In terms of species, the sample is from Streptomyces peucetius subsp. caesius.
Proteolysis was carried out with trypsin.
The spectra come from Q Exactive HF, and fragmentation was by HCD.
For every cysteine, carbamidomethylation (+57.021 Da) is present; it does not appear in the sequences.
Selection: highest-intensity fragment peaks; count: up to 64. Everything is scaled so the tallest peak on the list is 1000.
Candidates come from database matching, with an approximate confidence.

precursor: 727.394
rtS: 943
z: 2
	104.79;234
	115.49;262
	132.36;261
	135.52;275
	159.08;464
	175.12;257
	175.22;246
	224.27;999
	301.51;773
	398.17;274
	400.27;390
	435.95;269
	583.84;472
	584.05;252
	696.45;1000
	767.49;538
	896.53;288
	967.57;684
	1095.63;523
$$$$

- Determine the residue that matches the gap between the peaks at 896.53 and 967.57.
  The gap is 71.04, which matches alanine (A), residue mass 71.04.

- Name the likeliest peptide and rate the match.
  SAEAGAAEAPAKPKR - almost certain, 99%

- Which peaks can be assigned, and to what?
  175.12 -> y1, 400.27 -> y3, 696.45 -> y6, 767.49 -> y7, 896.53 -> y8, 967.57 -> y9, 1095.63 -> y11, 583.84 -> y12 2+, 159.08 -> b2, 398.17 -> b5-H2O

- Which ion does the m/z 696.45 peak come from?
  m/z 696.45, ion y6, the last 6 residues (PAKPKR), charge 1+.

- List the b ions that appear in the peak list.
  b2.

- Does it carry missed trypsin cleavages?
  The missed-cleavage count is 1, with no cut after K14.